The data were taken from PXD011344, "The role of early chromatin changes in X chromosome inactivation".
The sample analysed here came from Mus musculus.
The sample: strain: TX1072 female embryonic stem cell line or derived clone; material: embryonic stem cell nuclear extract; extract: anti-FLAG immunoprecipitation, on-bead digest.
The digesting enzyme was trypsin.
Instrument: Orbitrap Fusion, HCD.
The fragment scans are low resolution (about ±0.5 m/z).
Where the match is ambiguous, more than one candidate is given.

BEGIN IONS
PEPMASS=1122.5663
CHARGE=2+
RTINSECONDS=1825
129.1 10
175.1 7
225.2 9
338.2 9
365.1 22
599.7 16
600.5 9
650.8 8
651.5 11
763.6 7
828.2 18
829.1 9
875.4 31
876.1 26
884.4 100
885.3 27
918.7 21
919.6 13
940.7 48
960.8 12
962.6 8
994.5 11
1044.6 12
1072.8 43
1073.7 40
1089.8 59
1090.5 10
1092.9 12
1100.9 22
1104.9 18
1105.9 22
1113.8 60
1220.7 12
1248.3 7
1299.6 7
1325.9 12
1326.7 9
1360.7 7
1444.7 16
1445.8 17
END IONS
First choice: no confident match
Measured neutral mass: 2243.118 Da